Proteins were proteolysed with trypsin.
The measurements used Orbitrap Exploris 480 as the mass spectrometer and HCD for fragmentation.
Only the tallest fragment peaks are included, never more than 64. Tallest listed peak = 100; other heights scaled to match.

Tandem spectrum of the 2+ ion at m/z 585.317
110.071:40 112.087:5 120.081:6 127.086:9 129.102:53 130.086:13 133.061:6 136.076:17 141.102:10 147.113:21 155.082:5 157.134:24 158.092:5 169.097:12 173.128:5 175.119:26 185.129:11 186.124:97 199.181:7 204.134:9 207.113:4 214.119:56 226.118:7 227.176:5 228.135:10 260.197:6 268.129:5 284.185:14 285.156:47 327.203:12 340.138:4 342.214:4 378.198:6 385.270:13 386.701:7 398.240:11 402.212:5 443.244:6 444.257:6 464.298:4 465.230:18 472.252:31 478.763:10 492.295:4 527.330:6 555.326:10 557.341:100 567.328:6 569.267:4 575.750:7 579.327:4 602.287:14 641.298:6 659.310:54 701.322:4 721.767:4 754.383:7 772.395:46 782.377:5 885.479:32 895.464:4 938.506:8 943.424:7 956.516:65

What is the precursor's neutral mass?
1168.619 Da; that is (m/z − 1.00728) times 2.

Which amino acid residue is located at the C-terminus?
The residue is lysine (K).

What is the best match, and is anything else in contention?
NVALLGHSSSGK, probability 0.99

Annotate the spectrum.
186.124 (a2+), 956.516 (y10+), 214.119 (b2+), 659.310 (y7+), 129.102 (y1-H2O+), 285.156 (b3+), 772.395 (y8+), 110.071 (imm(H)), 885.479 (y9+), 157.134 (internal AL-CO), 147.113 (y1+), 465.230 (y5+), 602.287 (y6+), 130.086 (y1-NH3+), 398.240 (b4+), 185.129 (internal AL), 478.763 (y10++), 204.134 (y2+), 938.506 (y10-H2O+), 199.181 (internal LL-CO), 754.383 (y8-H2O+), 386.701 (y8++), 641.298 (y7-H2O+), 378.198 (y4+), 443.244 (y9++), 268.129 (b3-NH3+), 227.176 (internal LL)

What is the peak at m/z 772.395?
You are looking at y8+ at m/z 772.395, which corresponds to the last 8 residues (LGHSSSGK), charge 1+.